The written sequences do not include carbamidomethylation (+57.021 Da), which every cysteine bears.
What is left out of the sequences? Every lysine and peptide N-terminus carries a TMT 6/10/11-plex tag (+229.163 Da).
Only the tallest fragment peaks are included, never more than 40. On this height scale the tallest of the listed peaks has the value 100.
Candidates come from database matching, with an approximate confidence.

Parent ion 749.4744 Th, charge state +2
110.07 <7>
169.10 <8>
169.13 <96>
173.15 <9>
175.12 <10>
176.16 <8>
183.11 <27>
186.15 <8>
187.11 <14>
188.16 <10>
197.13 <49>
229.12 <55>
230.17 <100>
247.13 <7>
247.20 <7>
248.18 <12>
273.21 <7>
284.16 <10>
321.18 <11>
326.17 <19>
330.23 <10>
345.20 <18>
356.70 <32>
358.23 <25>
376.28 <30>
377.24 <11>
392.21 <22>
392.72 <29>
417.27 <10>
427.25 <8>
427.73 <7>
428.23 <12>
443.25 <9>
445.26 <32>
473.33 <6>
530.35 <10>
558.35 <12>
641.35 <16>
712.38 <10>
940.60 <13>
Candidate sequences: {"QSLPPGLTVK": "high, 90%"}
Monoisotopic mass: 1496.9332 Da | Precursor error: +0.7 ppm | Intensity explained: 33% | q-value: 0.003 | Protein match: 60S ribosomal protein L38 (EMIHUDRAFT_356928, R1BUR3) | Position in protein: 57-66 | Organism: Emiliania huxleyi | Measured neutral mass: 1496.934 Da | Residues the ladder does not order: P4-V9
Fragment annotation:
110.07 <7> [none]
169.10 <8> [none]
169.13 <96> [none]
173.15 <9> [none]
175.12 <10> [none]
176.16 <8> [none]
183.11 <27> [none]
186.15 <8> [none]
187.11 <14> [none]
188.16 <10> [none]
197.13 <49> [none]
229.12 <55> [none]
230.17 <100> [intact tag]
247.13 <7> [none]
247.20 <7> [none]
248.18 <12> [none]
273.21 <7> [none]
284.16 <10> [none]
321.18 <11> [none]
326.17 <19> [none]
330.23 <10> [a1]
345.20 <18> [none]
356.70 <32> [none]
358.23 <25> [b1]
376.28 <30> [y1]
377.24 <11> [none]
392.21 <22> [none]
392.72 <29> [none]
417.27 <10> [a2]
427.25 <8> [b2-H2O]
427.73 <7> [none]
428.23 <12> [b2-NH3]
443.25 <9> [none]
445.26 <32> [b2]
473.33 <6> [none]
530.35 <10> [a3]
558.35 <12> [b3]
641.35 <16> [none]
712.38 <10> [none]
940.60 <13> [y7]

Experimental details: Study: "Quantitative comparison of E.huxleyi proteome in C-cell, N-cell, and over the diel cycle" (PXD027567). Source organism: Emiliania huxleyi. Enzymatic digestion was performed using trypsin. For these measurements the instrument was Q Exactive HF and fragmentation was done by HCD.